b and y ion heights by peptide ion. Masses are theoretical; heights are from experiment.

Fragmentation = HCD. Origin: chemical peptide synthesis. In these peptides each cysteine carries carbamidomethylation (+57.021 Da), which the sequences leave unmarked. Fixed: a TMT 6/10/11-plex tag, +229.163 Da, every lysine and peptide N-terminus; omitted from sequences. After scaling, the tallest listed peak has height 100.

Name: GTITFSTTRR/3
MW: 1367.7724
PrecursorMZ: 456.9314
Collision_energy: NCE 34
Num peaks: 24
166.114 2 y2 2+
175.119 74 y1
216.638 3 y3 2+
267.161 5 y4 2+
287.192 12 b1
310.677 9 y5 2+
331.220 3 y2
384.212 9 y6 2+
388.239 100 b2
432.268 5 y3
434.735 9 y7 2+
491.277 7 y8 2+
501.323 86 b3
533.315 9 y4
541.801 5 y9 2+
597.838 12 b9 2+
602.371 64 b4
620.347 15 y5
749.440 8 b5
767.416 7 y6
836.472 4 b6
868.464 6 y7
937.519 1 b7
1038.567 2 b8

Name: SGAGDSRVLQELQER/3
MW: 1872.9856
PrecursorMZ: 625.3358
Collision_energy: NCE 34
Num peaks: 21
175.119 11 y1
304.162 1 y2
317.202 2 b1
430.725 5 b7 2+
432.220 1 y3
445.261 2 b3
502.282 2 b4
536.801 2 b9 2+
545.304 6 y4
600.830 2 b10 2+
617.309 43 b5
629.349 100 y10 2+
665.352 7 b11 2+
674.347 2 y5
721.894 3 b12 2+
785.923 2 b13 2+
802.405 2 y6
850.444 3 b14 2+
860.442 4 b7
915.489 2 y7
1014.558 2 y8

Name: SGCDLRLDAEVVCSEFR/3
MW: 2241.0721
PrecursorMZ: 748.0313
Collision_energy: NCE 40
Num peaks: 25
175.119 40 y1
226.119 2 y3 2+
317.202 9 b1
322.187 50 y2
374.224 4 b2
451.230 3 y3
459.737 9 b6 2+
534.254 11 b3
538.262 6 y4
573.792 24 b8 2+
609.311 4 b9 2+
649.281 100 b4
673.832 36 b10 2+
740.864 2 y12 2+
762.365 8 b5
772.901 10 b12 2+
797.406 57 y13 2+
852.916 4 b13 2+
896.429 17 y7
960.953 3 b15 2+
1025.472 11 y8
1096.509 35 y9
1211.536 16 y10
1324.620 13 y11
1346.657 4 b10

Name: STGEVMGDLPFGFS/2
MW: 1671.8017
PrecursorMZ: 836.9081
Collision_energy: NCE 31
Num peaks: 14
253.118 6 y2
310.140 3 y3
317.202 2 b1
457.208 4 y4
554.261 54 y5
604.314 14 b4
667.345 6 y6
703.382 35 b5
834.423 16 b6
891.444 3 b7
1006.471 96 b8
1119.555 100 b9
1363.677 3 b11
1420.698 3 b12

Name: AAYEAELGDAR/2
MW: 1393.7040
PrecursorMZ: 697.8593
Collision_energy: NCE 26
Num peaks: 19
175.119 6 y1
246.156 100 y2
301.207 8 b1
372.244 7 b2
418.204 1 y4
531.289 11 y5
535.308 4 b3
660.331 1 y6
664.350 11 b4
731.368 8 y7
735.387 5 b5
860.411 4 y8
864.430 18 b6
977.514 6 b7
1023.474 5 y9
1034.536 2 b8
1094.511 8 y10
1149.562 72 b9
1220.600 4 b10

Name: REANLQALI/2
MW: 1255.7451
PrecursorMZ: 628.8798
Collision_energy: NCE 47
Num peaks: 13
132.102 10 y1
245.186 9 y2
350.701 70 b4 2+
386.271 12 b1
407.243 33 b5 2+
471.272 100 b6 2+
506.790 8 b7 2+
515.314 6 b2
586.351 8 b3
700.394 47 b4
813.478 27 b5
941.537 22 b6
1012.574 3 b7

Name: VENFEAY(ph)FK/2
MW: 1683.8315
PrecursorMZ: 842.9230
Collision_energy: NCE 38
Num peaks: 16
329.239 72 b1
376.276 100 y1
458.281 68 b2
523.344 42 y2
572.324 54 b3
719.393 32 b4
766.374 22 y3
837.411 36 y4
848.435 54 b5
919.472 37 b6
966.453 4 y5
1113.522 13 y6
1162.502 15 b7
1227.565 9 y7
1309.570 8 b8
1356.607 8 y8